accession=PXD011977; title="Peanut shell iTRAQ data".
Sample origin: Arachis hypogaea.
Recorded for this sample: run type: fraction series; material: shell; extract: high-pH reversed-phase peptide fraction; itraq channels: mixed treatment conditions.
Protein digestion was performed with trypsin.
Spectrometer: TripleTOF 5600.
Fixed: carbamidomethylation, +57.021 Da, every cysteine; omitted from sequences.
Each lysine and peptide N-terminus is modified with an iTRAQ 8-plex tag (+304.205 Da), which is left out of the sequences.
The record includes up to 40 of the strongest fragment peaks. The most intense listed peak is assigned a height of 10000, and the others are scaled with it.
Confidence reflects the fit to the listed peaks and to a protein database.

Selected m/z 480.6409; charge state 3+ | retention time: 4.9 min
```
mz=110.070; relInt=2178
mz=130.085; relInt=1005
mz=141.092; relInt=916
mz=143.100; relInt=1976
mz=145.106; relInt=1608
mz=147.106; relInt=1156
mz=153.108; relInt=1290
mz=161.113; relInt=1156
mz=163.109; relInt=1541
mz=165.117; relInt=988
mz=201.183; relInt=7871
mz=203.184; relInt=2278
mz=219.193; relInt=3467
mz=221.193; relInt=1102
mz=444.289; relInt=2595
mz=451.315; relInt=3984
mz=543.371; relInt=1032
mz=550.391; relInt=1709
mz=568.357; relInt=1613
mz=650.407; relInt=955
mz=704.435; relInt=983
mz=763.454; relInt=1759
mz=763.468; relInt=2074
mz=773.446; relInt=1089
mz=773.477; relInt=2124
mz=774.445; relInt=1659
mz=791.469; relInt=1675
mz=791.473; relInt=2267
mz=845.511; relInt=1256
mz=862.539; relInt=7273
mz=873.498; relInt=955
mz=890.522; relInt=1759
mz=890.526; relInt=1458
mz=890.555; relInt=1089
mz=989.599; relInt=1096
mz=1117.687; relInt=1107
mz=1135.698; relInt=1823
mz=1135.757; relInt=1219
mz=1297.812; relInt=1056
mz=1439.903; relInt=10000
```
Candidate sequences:
  RVSGSVVK (firm, 99%)
Elemental formula: C49[13C]14H114N18[15N]2O17; Precursor error: -5.0 ppm; Matched intensity: 40%; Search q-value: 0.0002; Precursor neutral mass: 1438.901 Da
Fragment assignments: 451.315 y1, 550.391 y2, 704.435 b4, 763.468 a5, 773.446 b5-H2O, 774.445 b5-NH3, 791.469 b5, 862.539 y6-H2O, 873.498 b6-NH3, 890.526 b6, 989.599 b7, 1439.903 precursor